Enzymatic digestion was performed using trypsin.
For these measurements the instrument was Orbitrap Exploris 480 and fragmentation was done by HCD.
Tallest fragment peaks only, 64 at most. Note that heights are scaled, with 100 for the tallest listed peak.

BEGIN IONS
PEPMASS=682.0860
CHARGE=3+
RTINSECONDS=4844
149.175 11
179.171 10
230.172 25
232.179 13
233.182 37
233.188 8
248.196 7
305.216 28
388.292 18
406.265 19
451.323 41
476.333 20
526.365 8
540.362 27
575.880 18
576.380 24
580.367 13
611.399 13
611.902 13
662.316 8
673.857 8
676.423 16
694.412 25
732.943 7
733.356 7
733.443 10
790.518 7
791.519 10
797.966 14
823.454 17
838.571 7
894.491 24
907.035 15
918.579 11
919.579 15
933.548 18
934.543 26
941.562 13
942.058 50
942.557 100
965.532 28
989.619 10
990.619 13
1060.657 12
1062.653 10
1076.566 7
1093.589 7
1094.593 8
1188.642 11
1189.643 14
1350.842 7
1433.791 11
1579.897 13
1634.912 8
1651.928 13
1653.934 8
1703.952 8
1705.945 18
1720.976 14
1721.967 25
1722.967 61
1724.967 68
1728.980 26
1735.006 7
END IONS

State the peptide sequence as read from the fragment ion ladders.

In neutral form, the 3+ precursor at m/z 682.0860 has a mass of 2043.236 Da.

y ions: C-terminus first, starting mass water plus a proton (19.018):
y1 451.323: +432.305 = K(+304.21)
y2 580.367: +129.044 = E
y3 694.412: +114.045 = N
y4 823.454: +129.042 = E
y5 894.491: +71.037 = A
y6 965.532: +71.041 = A
y7 1093.589: +128.057 = Q
Interval from the last y ion to the full peptide (MH+): 950.65 = an unassigned stretch

b series, reading in from the N-terminus, initial value a proton (1.007):
b1 406.265: +405.258 = T with the terminal +304.21
b2 838.571: +432.306 = K(+304.21)
b ion 1350.842: +512.271 = an unassigned stretch
Spacing between the final b ion and MH+ minus water: 675.39 = an unassigned stretch

Between the cleavages of b 838.571 and y 1093.589, by the precursor mass: 113.09 = L/I

Peptide matched to the spectrum: [+304.2071]-TK[+304.2071]LQAAENEK[+304.2071], computed mass 2043.215 Da. The ladders do not distinguish L from I.

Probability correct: 99%
Fragment matches: tag ion 305.216 | b(1) 406.265 | y(1) 451.323 | b(3)++ 476.333 | b(4)++ 540.362 | b(5)++ 575.880 | b(5)++ iso1 576.380 | y(2) 580.367 | b(6)++ 611.399 | b(6)++ iso1 611.902 | y(3) 694.412 | b(8)++ 732.943 | b(8)++ iso1 733.443 | y(4) 823.454 | b(2) 838.571 | y(5) 894.491 | y(6) 965.532 | y(7)-NH3 1076.566 | y(7) 1093.589 | y(7) iso1 1094.593 | y(8)-NH3 1189.643 | b(7) 1350.842